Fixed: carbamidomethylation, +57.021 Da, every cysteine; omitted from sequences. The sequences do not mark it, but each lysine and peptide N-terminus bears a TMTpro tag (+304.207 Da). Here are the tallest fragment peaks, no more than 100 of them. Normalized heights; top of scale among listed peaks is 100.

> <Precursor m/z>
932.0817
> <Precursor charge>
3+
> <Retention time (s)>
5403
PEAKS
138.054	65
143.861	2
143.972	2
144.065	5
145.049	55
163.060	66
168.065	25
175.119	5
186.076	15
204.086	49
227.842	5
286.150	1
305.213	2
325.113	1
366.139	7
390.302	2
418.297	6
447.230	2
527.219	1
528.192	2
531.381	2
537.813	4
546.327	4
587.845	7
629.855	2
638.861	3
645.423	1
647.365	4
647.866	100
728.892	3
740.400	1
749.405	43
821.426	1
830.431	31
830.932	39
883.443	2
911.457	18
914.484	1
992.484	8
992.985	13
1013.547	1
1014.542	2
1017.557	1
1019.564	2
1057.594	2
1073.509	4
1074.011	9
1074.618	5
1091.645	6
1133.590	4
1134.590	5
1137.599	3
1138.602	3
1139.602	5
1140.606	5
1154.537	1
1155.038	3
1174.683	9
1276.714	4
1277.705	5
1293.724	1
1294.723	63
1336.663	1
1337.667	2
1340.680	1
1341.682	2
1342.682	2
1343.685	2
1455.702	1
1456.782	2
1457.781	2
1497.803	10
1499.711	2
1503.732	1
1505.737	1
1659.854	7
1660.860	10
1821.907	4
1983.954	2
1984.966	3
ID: LLN[Glycan:HexNAc2Hex8]GSQR - 0.90
Mods: an N-glycan of composition HexNAc2Hex8 on N3
Chemical formula: C104[13C]7H189N15[15N]2O64
Monoisotopic mass: 2793.2233 Da
Precursor error: -0.0 ppm
Intensity explained: 68%
Species: Homo sapiens
Neutral mass: 2793.223 Da
Order not fixed by the main ion series: G4-Q6
Peak assignments:
  138.054 HexNAc fragment
  144.065 HexNAc fragment
  168.065 HexNAc-2H2O
  175.119 y(1)+
  186.076 HexNAc-H2O
  204.086 HexNAc
  286.150 y(2)-NH3+
  305.213 cleaved tag
  366.139 HexHexNAc
  390.302 a(1)+
  418.297 b(1)+
  447.230 y(4)+
  528.192 Hex2HexNAc
  531.381 b(2)+
  546.327 Y0++
  645.423 b(3)+
  647.866 Y1++
  749.405 Y2++
  830.431 Y3++
  830.932 Y3++ isotope
  911.457 Y4++
  992.484 Y5++
  992.985 Y5++ isotope
  1091.645 Y0+
  1294.723 Y1+
  1497.803 Y2+
  1659.854 Y3+
  1660.860 Y3+ isotope
  1821.907 Y4+
  1983.954 Y5+
  1984.966 Y5+ isotope

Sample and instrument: The analysed material came from Homo sapiens. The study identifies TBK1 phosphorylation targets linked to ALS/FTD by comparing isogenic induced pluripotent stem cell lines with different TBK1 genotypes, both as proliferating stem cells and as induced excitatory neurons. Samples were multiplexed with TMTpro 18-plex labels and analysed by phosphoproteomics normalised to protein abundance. Sample details: method: TMTpro 18-plex, Orbitrap HCD MS2. The protease used was trypsin. Fragmented using HCD.